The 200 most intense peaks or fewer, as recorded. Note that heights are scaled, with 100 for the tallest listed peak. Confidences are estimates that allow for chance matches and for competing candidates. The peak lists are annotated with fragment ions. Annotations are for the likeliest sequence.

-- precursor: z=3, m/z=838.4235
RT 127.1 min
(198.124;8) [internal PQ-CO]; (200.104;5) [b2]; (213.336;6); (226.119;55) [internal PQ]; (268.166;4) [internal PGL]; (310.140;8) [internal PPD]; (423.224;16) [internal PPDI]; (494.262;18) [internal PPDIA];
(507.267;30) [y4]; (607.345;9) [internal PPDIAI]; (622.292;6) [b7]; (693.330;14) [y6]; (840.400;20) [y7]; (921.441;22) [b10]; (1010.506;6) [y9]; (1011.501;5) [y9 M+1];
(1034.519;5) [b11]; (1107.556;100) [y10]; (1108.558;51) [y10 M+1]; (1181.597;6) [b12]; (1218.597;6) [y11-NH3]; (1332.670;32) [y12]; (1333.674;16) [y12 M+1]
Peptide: AQGGNPPDIAIFPQPGLFADFANR
Chance of being right: 90%
Modifications: none
Calculated monoisotopic mass: 2512.2499 Da
Explained intensity: 99%
Cleavages seen: 10 of 23
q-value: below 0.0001
Protein match: Extracellular solute-binding protein (PWF71_13310, A0AAJ5V9D1)
Location: 90-113
Residues the ladder does not order: A1-Q2, G3-P7, D8-A10, P13-Q14, G16-L17, A19-D20, F21-R24

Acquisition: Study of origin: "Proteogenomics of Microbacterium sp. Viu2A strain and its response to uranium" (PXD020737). Taxon: Microbacterium sp. Conditions of this sample: strain: Viu2A. Proteins were cut into peptides with trypsin. The measurements were made on Q Exactive HF.